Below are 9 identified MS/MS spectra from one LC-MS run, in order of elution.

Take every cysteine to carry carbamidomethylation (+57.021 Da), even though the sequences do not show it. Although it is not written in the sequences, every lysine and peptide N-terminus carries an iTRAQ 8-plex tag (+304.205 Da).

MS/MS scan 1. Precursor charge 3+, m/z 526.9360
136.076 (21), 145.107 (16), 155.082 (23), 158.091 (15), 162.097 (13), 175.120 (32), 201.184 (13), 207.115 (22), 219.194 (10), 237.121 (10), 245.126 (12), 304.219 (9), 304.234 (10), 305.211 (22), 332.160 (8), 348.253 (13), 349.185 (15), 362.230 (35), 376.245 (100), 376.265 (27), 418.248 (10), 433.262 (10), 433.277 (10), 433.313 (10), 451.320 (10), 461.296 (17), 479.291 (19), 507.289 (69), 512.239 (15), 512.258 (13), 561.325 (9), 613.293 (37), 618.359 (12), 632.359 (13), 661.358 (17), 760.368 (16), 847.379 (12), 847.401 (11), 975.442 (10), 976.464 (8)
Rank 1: AMPGASFTYSSR [good]
Modifications: only the fixed ones; Mass error: +3.0 ppm; From protein: Adhesion G protein-coupled receptor E5 (ADGRE1, A0ABI8AS67); Stretches of unproven order: none
Annotated peaks: [(376.245, "b1"), (507.289, "b2"), (613.293, "y5"), (175.120, "y1"), (155.082, "internal-PG"), (305.211, "tag ion"), (136.076, "Y immonium"), (479.291, "a2"), (661.358, "b4"), (760.368, "y6"), (512.239, "y4"), (349.185, "y3"), (158.091, "y1-NH3"), (348.253, "a1"), (245.126, "y2-NH3"), (847.401, "y7"), (975.442, "y9"), (332.160, "y3-NH3")]

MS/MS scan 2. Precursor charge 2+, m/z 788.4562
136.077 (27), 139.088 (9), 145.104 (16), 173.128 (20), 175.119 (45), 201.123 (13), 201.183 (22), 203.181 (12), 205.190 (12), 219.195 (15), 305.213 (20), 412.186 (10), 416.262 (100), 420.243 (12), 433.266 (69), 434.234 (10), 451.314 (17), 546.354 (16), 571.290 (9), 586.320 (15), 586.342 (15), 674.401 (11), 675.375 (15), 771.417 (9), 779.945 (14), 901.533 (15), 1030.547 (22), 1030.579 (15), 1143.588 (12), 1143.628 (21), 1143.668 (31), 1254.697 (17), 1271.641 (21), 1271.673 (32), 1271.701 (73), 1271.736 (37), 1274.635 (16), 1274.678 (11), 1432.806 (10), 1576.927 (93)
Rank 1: QLQNIIQATSR [firm]
Modifications: only the fixed ones; Mass error: -4.4 ppm; From protein: SH3 domain-containing protein (DSP, A0ABI7XPD1); Stretches of unproven order: N4-I5, I6-Q7, A8-S10
Annotated peaks: [(433.266, "b1"), (175.119, "y1"), (1143.668, "y10"), (305.213, "tag ion"), (546.354, "b2"), (901.533, "b5"), (675.375, "y6"), (1030.579, "y9"), (779.945, "p-NH3 2+"), (674.401, "b3"), (434.234, "y4"), (771.417, "b4-NH3")]

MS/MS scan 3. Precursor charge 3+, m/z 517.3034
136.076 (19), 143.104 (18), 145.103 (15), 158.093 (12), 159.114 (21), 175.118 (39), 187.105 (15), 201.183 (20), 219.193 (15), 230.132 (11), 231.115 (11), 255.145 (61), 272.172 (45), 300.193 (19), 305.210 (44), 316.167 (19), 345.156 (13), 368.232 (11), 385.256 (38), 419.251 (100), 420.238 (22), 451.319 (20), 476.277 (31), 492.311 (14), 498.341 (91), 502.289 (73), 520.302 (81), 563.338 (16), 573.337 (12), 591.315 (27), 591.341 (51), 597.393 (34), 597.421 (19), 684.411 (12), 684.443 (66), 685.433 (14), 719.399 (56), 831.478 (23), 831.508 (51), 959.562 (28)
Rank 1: NTAQFSVLLPR [firm]
Modifications: only the fixed ones; Mass error: -3.0 ppm; From protein: S-methyl-5'-thioadenosine phosphorylase (MTAP, A0ABI7Y5Y3); Stretches of unproven order: S6-V7
Annotated peaks: [(419.251, "b1"), (498.341, "y4"), (520.302, "b2"), (502.289, "b2-H2O"), (684.443, "y6"), (255.145, "y2-NH3"), (719.399, "b4"), (591.341, "b3"), (831.508, "y7"), (272.172, "y2"), (305.210, "tag ion"), (175.118, "y1"), (385.256, "y3"), (959.562, "y8"), (300.193, "internal-SVL"), (563.338, "a3"), (492.311, "a2"), (158.093, "y1-NH3"), (573.337, "b3-H2O"), (368.232, "y3-NH3")]

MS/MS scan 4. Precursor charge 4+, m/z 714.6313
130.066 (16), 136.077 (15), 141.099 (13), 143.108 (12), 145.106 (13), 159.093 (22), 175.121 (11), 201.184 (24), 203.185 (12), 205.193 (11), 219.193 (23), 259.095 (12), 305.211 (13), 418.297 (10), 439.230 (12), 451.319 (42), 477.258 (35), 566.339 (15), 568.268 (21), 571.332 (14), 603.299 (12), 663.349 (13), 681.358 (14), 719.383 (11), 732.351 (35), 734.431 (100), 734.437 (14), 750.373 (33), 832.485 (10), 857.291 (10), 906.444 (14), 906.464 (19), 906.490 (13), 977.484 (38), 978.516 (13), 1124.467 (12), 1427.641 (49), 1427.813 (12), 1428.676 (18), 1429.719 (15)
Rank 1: GDWSVGAPGGVQEITYTVPADK [good]
Modifications: only the fixed ones; Mass error: -0.1 ppm; From protein: K Homology domain-containing protein (FUBP3, A0ABI8APQ5); Stretches of unproven order: G1-D2, V5-G6, P8-V18, P19-A20
Annotated peaks: [(451.319, "y1"), (977.484, "b7"), (732.351, "b4-H2O"), (477.258, "b2"), (750.373, "b4"), (159.093, "W immonium"), (906.464, "b6"), (566.339, "y2"), (136.077, "Y immonium"), (734.437, "y4"), (663.349, "b3"), (305.211, "tag ion"), (439.230, "internal-PGGVQ")]

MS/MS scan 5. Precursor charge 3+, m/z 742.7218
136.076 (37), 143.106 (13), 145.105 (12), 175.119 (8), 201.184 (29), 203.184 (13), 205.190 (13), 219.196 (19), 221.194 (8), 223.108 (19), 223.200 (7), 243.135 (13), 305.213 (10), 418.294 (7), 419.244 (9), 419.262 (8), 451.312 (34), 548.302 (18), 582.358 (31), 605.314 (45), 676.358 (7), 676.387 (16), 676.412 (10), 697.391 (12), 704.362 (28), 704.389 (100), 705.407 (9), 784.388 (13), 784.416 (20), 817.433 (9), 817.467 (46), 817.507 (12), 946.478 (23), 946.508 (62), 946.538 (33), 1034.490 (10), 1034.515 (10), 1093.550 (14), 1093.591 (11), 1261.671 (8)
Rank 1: NEGVIEFVSYSDMK [firm]
Modifications: only the fixed ones; Mass error: -2.9 ppm; From protein: RRM domain-containing protein (SRSF4, A0ABI8A253); Stretches of unproven order: S9-Y10
Annotated peaks: [(704.389, "b4"), (946.508, "b6"), (817.467, "b5"), (605.314, "b3"), (136.076, "Y immonium"), (451.312, "y1"), (582.358, "y2"), (784.416, "y4"), (548.302, "b2"), (243.135, "internal-IE"), (697.391, "y3"), (1093.591, "b7"), (305.213, "tag ion"), (1034.515, "y6"), (419.262, "b1"), (1261.671, "b9-H2O")]

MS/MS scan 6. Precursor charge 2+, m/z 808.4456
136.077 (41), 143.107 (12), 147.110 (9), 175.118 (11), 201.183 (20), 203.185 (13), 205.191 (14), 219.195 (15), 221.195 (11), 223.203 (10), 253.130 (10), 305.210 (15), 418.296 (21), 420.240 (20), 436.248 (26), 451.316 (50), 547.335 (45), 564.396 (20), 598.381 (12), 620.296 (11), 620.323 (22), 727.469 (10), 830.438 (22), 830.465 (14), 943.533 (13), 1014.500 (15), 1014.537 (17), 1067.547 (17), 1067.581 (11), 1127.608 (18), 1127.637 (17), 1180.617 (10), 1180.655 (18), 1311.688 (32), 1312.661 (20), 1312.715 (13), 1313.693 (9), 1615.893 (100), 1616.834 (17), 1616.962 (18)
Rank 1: MIAGANFYIVGR [good]
Modifications: only the fixed ones; Mass error: -5.7 ppm; From protein: 3'-phosphoadenosine 5'-phosphosulfate synthase 2 (PAPSS2, A0ABI7WD07); Stretches of unproven order: A3-G11
Annotated peaks: [(1615.893, "p"), (136.077, "Y immonium"), (436.248, "b1"), (1180.655, "y11"), (1067.547, "y10"), (305.210, "tag ion"), (175.118, "y1")]

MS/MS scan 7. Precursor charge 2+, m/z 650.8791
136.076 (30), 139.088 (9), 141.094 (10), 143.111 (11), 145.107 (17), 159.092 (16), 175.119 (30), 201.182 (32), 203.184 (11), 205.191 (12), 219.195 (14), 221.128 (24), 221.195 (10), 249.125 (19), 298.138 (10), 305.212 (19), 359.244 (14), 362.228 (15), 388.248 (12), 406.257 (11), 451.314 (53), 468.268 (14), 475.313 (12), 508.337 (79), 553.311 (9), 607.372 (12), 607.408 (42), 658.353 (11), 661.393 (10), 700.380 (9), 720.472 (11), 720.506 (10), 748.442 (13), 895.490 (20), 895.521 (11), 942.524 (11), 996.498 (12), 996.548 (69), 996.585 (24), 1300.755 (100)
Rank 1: TFFLEALR [good]
Modifications: only the fixed ones; Mass error: -4.4 ppm; From protein: Haloacid dehalogenase-like hydrolase domain-containing protein 2 (HDHD2, A0ABI7XPW8); Stretches of unproven order: F3-E5, A6-L7
Annotated peaks: [(1300.755, "p"), (175.119, "y1"), (895.490, "y7"), (305.212, "tag ion"), (359.244, "y3"), (748.442, "y6"), (942.524, "b5"), (406.257, "b1")]

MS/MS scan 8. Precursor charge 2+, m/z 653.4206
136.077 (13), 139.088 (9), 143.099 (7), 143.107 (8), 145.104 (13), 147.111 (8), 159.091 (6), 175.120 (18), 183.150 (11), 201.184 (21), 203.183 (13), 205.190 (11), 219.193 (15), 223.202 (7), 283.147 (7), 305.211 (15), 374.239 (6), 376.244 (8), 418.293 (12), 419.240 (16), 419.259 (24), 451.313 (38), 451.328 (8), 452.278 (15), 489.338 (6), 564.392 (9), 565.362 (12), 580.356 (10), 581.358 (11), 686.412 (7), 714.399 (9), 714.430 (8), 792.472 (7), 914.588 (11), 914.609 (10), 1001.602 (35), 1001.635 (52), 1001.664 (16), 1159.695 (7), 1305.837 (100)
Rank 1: STVLSLLLR [good]
Modifications: only the fixed ones; Mass error: -5.2 ppm; From protein: ATP binding cassette subfamily B member 10 (ABCB10, A0ABI7YQ43); Stretches of unproven order: T2-S5
Annotated peaks: [(1305.837, "p"), (175.120, "y1"), (305.211, "tag ion"), (914.609, "y8"), (792.472, "b5")]

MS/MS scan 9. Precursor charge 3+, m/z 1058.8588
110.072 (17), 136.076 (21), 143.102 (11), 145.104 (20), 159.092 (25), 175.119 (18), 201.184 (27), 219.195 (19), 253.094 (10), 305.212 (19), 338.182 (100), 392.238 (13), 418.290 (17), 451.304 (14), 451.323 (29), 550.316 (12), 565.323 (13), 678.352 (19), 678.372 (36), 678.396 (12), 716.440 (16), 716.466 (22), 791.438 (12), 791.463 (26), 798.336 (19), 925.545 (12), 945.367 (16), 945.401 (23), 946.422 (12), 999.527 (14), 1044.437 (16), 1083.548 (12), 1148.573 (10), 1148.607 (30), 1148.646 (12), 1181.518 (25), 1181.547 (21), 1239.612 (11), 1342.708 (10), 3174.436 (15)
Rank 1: IM(+15.99)QSSSEVGYDAMLGDFVNMVEK [good]
Modifications: oxidation on M2; Mass error: +0.0 ppm; From protein: 60 kDa heat shock protein, mitochondrial (A0ABI7YC12); Stretches of unproven order: Q3-E7, V8-G9, Y10-L14, G15-E22
Annotated peaks: [(451.323, "y1"), (136.076, "Y immonium"), (305.212, "tag ion"), (418.290, "b1"), (565.323, "b2"), (1083.548, "b7"), (1239.612, "b9"), (1342.708, "y9")]

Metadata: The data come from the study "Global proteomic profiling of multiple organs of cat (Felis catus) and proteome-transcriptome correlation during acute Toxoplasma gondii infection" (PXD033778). Species of origin: Felis catus. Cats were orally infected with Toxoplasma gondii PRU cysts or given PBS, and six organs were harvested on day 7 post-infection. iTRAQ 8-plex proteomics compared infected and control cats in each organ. Sample conditions: time: 7 days post-infection. The peptides come from proteins digested with trypsin. Instrument of acquisition: TripleTOF 5600.